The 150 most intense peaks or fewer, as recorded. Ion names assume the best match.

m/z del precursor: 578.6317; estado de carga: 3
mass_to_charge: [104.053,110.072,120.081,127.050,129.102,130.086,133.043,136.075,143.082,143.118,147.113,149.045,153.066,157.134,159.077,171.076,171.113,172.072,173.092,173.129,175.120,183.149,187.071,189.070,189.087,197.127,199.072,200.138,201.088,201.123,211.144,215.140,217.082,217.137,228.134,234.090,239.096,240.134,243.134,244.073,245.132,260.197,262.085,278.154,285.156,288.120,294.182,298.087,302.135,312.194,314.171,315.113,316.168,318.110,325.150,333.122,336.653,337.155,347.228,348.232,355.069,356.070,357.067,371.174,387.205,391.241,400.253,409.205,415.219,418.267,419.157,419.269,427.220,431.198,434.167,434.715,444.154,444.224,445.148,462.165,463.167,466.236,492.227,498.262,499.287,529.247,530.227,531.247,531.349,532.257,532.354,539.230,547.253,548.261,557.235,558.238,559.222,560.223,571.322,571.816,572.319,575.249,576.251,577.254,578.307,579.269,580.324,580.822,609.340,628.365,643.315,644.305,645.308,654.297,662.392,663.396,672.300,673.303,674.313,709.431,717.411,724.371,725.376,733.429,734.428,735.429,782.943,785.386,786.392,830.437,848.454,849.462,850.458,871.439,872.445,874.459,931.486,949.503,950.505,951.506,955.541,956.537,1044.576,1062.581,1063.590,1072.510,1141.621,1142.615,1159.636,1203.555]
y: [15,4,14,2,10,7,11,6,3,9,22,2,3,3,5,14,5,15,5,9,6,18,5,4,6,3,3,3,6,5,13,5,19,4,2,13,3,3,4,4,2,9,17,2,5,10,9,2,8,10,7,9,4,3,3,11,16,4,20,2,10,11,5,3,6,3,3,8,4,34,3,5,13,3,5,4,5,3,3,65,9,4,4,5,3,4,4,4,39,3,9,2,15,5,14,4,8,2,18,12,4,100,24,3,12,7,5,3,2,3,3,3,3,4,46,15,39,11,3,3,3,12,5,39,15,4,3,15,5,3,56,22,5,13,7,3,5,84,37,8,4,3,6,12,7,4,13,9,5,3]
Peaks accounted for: y1 +K (147.113), y2 +L (260.197), y3 +S (347.228), y4 +A (418.267), y5 +I (531.349), y6 +M (662.392), y7 +A (733.429), y8 +D (848.454), y9 +T (949.503), y10 +L (1062.581), y11 +P (1159.636), y11++ (580.324), b2 +C[+57.0215]T (262.085), b3 +A (333.122), b4 +E (462.165), b5 +I (575.249), b6 +P (672.300), b7 +L (785.386), b10 +TDA (1072.510), y1-H2O (129.102), y1-NH3 (130.086), y4-H2O (400.253), y4-NH3++ (201.123), y8-H2O (830.437), y9-H2O (931.486), y10-H2O (1044.576), y11-H2O (1141.621), y11-H2O++ (571.322), y11-NH3++ (571.816), b2-H2O (244.073), b3-H2O (315.113), b4-H2O (444.154), b5-H2O (557.235), b6-H2O (654.297), a1 (133.043), a2 (234.090), a4 (434.167), a5 (547.253), a6 (644.305), AS internal (159.077), TA internal (173.092), IP-CO internal (183.149), DA internal (187.071), TD-CO internal (189.087), LT-H2O internal (197.127), TD-H2O internal (199.072), AE internal (201.088), IP internal (211.144), LT internal (215.140), TD internal (217.082), MI-CO internal (217.137), EI internal (243.134), MI internal (245.132), TDA internal (288.120), PLT-H2O internal (294.182), TAE internal (302.135), PLT internal (312.194), AEI internal (314.171), AMI internal (316.168), DAM internal (318.110), AMIA internal (387.205), TAEI internal (415.219), TDAM internal (419.157), PLTD internal (427.220), DAMI internal (431.198), immonium M (104.053), y3 M+1 (348.232), y4 M+1 (419.269), b4 M+1 (463.167), y5 M+1 (532.354), a5 M+1 (548.261), b5-H2O M+1 (558.238), y11-NH3++ M+1 (572.319), b5 M+1 (576.251), b5 M+2 (577.254), y11++ M+1 (580.822), a6 M+1 (645.308), y6 M+1 (663.396), b6 M+1 (673.303), y7 M+1 (734.428), y7 M+2 (735.429), b7 M+1 (786.392), y8 M+1 (849.462), y8 M+2 (850.458), y9 M+1 (950.505), y9 M+2 (951.506), y10 M+1 (1063.590), y11-H2O M+1 (1142.615)
Leading candidate: C[+57.0215]TAEIPLTDAMIASLK (prob. 0.99)
Mods: carbamidomethylation on C1
Monoisotopic mass: 1732.8739 Da
Error: -0.4 ppm
Explained intensity: 79%
Neutral mass: 1732.873 Da
Order not fixed by the main ion series: C1-T2

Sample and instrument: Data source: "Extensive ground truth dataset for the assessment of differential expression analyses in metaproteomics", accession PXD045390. Proteolytic enzyme: trypsin. Precursors were fragmented using HCD; instrument: Orbitrap Exploris 480.